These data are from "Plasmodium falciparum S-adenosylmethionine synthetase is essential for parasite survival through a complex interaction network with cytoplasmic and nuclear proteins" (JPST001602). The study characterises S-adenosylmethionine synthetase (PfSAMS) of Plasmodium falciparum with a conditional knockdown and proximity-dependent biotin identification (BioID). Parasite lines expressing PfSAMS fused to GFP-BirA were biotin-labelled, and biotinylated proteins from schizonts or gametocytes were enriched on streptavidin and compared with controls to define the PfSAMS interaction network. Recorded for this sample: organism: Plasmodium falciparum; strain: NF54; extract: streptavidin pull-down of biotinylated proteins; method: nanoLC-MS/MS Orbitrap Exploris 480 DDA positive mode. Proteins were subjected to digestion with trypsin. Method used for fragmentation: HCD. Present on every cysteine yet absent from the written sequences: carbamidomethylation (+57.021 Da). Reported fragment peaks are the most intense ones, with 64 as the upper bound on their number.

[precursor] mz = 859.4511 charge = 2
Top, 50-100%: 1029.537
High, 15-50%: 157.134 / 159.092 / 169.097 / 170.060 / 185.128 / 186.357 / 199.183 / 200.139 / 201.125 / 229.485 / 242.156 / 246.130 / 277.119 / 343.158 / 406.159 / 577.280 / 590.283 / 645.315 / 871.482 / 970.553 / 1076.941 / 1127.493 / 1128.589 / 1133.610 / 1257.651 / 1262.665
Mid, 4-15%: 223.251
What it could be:
* DLNIEYVIIGHFER (strong, 90%)
Theoretical neutral mass: 1716.8835 Da
Precursor mass error: +2.4 ppm
Share of listed intensity explained: 30%
Bonds covered: 6 of 13
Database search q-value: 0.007
Stretches of unproven order: D1-N3, G10-R14
Matched peaks:
201.125 → a2
343.158 → b3
645.315 → y5
871.482 → y7
970.553 → y8
1133.610 → y9
1262.665 → y10